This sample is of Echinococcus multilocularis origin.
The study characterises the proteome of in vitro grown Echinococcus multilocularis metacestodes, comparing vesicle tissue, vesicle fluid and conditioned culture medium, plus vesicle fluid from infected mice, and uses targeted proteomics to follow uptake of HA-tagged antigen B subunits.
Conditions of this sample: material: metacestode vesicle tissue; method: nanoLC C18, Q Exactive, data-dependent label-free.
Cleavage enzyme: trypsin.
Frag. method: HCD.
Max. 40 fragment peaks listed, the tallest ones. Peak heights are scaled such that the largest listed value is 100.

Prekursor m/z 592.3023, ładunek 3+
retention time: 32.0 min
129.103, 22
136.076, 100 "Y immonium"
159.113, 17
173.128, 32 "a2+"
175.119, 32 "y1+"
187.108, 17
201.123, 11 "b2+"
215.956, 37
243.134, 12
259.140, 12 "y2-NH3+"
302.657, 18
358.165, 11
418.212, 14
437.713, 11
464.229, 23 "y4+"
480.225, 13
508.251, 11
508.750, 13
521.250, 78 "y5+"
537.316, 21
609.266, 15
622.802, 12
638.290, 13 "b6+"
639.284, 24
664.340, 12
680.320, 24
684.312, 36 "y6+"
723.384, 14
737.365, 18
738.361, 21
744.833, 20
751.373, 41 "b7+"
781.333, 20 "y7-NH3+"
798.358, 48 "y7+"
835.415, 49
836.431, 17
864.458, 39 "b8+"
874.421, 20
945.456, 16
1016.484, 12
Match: SLDQHGLLINYGGMTR, firm
PTMs: none; Calculated monoisotopic mass: 1773.8832 Da; Error: +1.1 ppm; Bonds covered: 9 of 15; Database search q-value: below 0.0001; Protein match: Enoyl-[acyl-carrier-protein] reductase, mitochondrial (EmuJ_000727100, A0A068Y8Y4); Location: 254-269; Neutral mass: 1773.885 Da; Order not shown by the fragments: S1-L2, D3-G6, G13-T15